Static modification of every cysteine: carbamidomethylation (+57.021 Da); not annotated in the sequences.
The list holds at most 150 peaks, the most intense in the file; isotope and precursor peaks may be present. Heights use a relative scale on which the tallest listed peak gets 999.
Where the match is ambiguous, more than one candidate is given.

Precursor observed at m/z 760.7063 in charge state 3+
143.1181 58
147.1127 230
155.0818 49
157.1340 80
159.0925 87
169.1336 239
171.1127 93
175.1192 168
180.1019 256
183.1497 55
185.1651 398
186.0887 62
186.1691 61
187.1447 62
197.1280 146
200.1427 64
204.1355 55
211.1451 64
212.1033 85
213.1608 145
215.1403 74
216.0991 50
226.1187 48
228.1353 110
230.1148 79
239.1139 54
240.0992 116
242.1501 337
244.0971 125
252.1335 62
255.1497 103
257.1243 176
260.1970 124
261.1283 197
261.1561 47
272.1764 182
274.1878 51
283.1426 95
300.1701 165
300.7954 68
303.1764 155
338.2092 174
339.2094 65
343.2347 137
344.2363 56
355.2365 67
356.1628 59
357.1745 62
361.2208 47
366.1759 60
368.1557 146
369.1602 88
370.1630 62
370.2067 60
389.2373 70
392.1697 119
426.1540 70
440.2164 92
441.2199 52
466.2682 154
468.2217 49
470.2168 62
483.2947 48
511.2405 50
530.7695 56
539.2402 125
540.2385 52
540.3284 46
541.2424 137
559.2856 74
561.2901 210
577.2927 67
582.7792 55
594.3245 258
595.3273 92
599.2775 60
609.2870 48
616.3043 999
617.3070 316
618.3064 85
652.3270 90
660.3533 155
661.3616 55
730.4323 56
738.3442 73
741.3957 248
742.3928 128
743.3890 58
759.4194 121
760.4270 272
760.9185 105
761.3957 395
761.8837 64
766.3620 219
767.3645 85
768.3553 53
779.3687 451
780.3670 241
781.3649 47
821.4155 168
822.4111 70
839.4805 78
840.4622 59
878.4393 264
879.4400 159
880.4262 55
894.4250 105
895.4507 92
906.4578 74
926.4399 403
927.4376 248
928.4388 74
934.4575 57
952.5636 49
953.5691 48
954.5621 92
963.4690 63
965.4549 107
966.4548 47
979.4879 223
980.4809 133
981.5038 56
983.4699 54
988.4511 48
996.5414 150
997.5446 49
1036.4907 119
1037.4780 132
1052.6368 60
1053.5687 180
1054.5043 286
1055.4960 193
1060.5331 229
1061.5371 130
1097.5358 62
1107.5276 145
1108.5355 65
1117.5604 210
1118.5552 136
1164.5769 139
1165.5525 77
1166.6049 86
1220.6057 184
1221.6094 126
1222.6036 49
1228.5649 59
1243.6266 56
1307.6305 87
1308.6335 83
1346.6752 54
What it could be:
1) IM[+15.9949]MFIGGPATQGPGM[+15.9949]VVGDELK | 0.95
Mods: oxidation on M2 and oxidation on M15
Calculated monoisotopic mass: 2279.1000 Da
Error: -1.3 ppm
Matched intensity: 20%
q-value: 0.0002
Protein match: Protein transport protein SEC23 (Sec23a, F7F6X6)
Species: Rattus norvegicus
Neutral mass: 2279.097 Da
Residues whose order the peaks leave open: I1-M2, P8-A9, T10-Q11, M15-V16, G18-D19
Explained peaks: y1+ = 147.1127; b2-CH4SO+ = 197.1280; y2+ = 260.1970; b2+ = 261.1283; y3+ = 389.2373; b3+ = 392.1697; a4+ = 511.2405; y10++ = 530.7695; b4+ = 539.2402; b4+ M+1 = 540.2385; y11++ = 559.2856; y5+ = 561.2901; b5+ = 652.3270; y6+ = 660.3533; y6+ M+1 = 661.3616; b7+ = 766.3620; b7+ M+1 = 767.3645; y8+ = 906.4578; b9+ = 934.4575; y9+ = 963.4690; y10-CH4SO+ = 996.5414; y10-CH4SO+ M+1 = 997.5446; y10+ = 1060.5331; y10+ M+1 = 1061.5371; y11+ = 1117.5604; y11+ M+1 = 1118.5552; b12+ = 1220.6057; b12+ M+1 = 1221.6094; b12+ M+2 = 1222.6036; y12-NH3+ = 1228.5649; y13+ = 1346.6752

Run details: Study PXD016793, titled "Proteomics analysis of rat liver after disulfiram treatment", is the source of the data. The sample comes from Rattus norvegicus. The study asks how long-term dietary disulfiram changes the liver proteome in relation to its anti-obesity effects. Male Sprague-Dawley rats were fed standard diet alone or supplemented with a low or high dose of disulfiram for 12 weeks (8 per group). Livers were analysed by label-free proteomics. Recorded for this sample: strain: Sprague-Dawley; material: liver; treatment: none (standard diet alone); dose: 0 mg/kg body weight; medium: standard diet; time: 12 weeks. Proteolysis: trypsin. Acquisition: HCD on Q Exactive.